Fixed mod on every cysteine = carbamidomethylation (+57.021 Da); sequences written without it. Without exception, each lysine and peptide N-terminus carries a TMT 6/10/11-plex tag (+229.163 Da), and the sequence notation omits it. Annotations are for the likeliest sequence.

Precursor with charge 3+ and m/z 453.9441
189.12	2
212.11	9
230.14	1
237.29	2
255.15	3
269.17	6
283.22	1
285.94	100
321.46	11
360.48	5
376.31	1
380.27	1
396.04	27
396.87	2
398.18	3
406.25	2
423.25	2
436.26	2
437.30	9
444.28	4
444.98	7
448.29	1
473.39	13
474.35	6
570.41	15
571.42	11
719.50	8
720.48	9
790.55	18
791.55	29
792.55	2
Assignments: 285.94 y3^2, 321.46 y4^2, 360.48 b4^2, 396.04 b5^2, 444.28 b6^2, 473.39 y2, 570.41 y3, 719.50 b4, 790.55 b5
First choice: WFGVAPPK
Estimated probability: 95%
Mods: only the fixed ones
Elemental formula: C62[13C]8H104N12[15N]2O13
Calculated monoisotopic mass: 1358.8116 Da
Mass error: -0.9 ppm
Explained intensity: 65%
Bond coverage: 3 of 7
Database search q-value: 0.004
Protein's organism: Homo sapiens
Order not fixed by the main ion series: W1-V4, P7-K8

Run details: This one is from Homo sapiens. The study develops small-molecule molecular glues that reprogram the CRL4-CRBN E3 ligase to degrade the Treg transcription factor Helios. Global proteomics in Jurkat cells treated with DMSO (triplicate) or 1 µM of compound ALV1 or ALV2 for 4 hours assesses degradation selectivity, with all conditions multiplexed in one TMT 11-plex pool analysed as 24 fractions. Conditions of this sample: run type: fraction series; strain: Jurkat; material: cells; health: T-cell acute lymphoblastic leukemia cell line; time: 4 hours; tmt channels: vehicle (DMSO) x3, ALV1 1 µM, ALV2 1 µM; fraction: 16. Enzymatic digestion was performed using trypsin. Instrument: Orbitrap Fusion Lumos; fragmentation: CID. Fragments were measured at unit resolution, so match them within 0.5 m/z.